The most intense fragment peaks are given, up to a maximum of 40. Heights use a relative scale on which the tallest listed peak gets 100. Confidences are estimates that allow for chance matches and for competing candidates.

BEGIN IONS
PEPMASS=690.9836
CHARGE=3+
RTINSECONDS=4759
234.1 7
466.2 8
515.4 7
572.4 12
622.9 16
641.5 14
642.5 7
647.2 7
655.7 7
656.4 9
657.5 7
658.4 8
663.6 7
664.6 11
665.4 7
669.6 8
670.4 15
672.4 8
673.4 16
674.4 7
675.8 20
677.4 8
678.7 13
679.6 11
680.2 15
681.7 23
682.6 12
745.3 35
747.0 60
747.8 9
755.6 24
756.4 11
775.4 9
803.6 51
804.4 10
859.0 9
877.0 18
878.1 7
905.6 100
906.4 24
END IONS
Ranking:
1) [Carbamidomethyl]-GFGFITFTNPEHASDAM[Oxidation]R	70%
Observed mass: 2069.929 Da
Labelled peaks: 234.1 [a2] | 466.2 [b4] | 515.4 [y9²⁺] | 572.4 [y10²⁺] | 622.9 [y11²⁺] | 680.2 [b6] | 747.0 [y13²⁺] | 803.6 [y14²⁺ or y7] | 877.0 [y15²⁺] | 905.6 [y16²⁺]

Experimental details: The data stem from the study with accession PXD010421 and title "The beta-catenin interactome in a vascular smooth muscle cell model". Sample species: Rattus norvegicus. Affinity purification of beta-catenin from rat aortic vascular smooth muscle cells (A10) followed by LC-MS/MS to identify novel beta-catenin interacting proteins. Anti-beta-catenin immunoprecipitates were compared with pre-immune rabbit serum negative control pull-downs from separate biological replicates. The sample: strain: A10 (ATCC CRL-1476); material: aortic vascular smooth muscle cells; medium: high glucose DMEM with 10% fetal bovine serum; treatment: rabbit serum control pull-down; extract: immunoprecipitate eluate. The digesting enzyme was trypsin. Fragment spectra were generated by CID and measured on LTQ Orbitrap Elite. Fragment tolerance: 0.5 m/z.